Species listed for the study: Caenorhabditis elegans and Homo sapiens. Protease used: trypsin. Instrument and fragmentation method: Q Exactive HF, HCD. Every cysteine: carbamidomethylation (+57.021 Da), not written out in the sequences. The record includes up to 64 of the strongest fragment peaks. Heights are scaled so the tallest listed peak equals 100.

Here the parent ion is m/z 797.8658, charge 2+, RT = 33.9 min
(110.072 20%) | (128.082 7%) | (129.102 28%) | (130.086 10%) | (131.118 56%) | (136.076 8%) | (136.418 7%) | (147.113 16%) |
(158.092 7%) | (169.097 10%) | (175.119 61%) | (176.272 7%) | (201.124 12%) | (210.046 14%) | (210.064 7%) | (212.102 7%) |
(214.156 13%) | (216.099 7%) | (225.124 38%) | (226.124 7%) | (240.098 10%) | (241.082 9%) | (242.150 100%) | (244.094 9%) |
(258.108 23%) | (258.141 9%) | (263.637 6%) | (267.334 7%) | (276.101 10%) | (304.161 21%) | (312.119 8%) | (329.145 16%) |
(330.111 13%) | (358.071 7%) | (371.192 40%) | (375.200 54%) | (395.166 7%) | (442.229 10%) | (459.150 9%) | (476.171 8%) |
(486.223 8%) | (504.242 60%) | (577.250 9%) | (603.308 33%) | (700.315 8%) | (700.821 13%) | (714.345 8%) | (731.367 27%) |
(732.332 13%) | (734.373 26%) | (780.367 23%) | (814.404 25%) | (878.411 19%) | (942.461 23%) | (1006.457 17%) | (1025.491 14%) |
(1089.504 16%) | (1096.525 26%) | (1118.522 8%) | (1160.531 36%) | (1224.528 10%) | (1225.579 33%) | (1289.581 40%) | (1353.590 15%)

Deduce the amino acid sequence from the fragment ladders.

The neutral mass is 1593.717 Da for the 2+ precursor at m/z 797.8658.

y series (read from the C-terminus; start 19.018, water plus a proton):
y1 175.119: +156.101 = R
y2 304.161: +129.042 = E
y3 375.200: +71.039 = A
y4 504.242: +129.042 = E
y5 603.308: +99.066 = V
y6 731.367: +128.059 = Q
y7 878.411: +147.044 = M(+15.99)
y8 1006.457: +128.046 = Q
y10 1224.528: +218.071 = a gap that could be A + M(+15.99), or M + S
y11 1353.590: +129.062 = E
Spacing between the final y ion and MH+: 241.13 = a gap that could be L/I + Q

With a proton (1.007) as the starting point, the b ladder from the N-terminus reads:
b2 242.150: +241.143 = a gap that could be L/I + Q
b3 371.192: +129.042 = E
b4 442.229: +71.037 = A

The complement of y 1006.457 lies 147.05 from b 442.229: M(+15.99)

These singly charged ions give only part of the sequence: {241.143}EAM(ox)QM(ox)QVEAER.

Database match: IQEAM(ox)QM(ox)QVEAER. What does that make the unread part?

IQ weighs 241.143, for the gap of 241.143.
The peptide's calculated mass is 1593.713 Da.

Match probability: 0.99
Fragment assignments:
y1-NH3: 158.092
y1: 175.119
a2: 214.156
b2-NH3: 225.124
internal-QE-H2O: 240.098
b2: 242.150
internal-QE: 258.108
internal-M(ox)Q: 276.101
y2: 304.161
internal-QEA: 329.145
b3: 371.192
y3: 375.200
b4: 442.229
y4-H2O: 486.223
y4: 504.242
y9 2+: 577.250
y5: 603.308
y6-NH3: 714.345
y6: 731.367
y7-CH4SO: 814.404
y7: 878.411
y8-CH4SO: 942.461
y8: 1006.457
y9-CH4SO: 1089.504
y10-CH4SO: 1160.531
y10: 1224.528
y11-CH4SO: 1289.581
y11: 1353.590